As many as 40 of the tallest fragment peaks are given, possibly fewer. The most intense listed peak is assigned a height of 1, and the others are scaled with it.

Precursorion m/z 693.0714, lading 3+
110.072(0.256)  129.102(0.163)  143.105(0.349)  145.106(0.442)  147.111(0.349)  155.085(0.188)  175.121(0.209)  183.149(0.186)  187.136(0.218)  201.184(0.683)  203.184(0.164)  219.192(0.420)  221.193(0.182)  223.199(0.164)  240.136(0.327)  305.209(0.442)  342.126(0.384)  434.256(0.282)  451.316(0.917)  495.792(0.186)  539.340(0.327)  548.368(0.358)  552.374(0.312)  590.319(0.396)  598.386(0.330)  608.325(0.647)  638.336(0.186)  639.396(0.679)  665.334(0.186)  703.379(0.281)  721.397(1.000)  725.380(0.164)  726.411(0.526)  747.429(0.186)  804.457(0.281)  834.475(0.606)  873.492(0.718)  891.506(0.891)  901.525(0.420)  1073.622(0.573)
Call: [iTRAQ8plex]-ESSIIGVTLFSSTK[iTRAQ8plex]
Certainty: secure, 99%
Elemental formula: C79[13C]14H157N21[15N]2O29; Monoisotopic mass: 2076.1928 Da; Backbone bonds with an ion: 9 of 13; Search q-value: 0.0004; Protein match: Quinone oxidoreductase (CRYZ, Q08257); Position in protein: 263-276; Taxon: Homo sapiens; Neutral mass: 2076.192 Da; Residues whose order the peaks leave open: V7-L9, F10-S11
Peaks accounted for: 434.256: b1 | 451.316: y1 | 552.374: y2 | 590.319: b3-H2O | 608.325: b3 | 639.396: y3 | 703.379: b4-H2O | 721.397: b4 | 834.475: b5 | 873.492: y5 | 891.506: b6 | 1073.622: b8-H2O

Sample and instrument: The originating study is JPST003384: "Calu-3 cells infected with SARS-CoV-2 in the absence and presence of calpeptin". Species of origin: Homo sapiens. Recorded for this sample: strain: Calu-3; material: cells. Cleaved with trypsin. Analysis was carried out on TripleTOF 5600.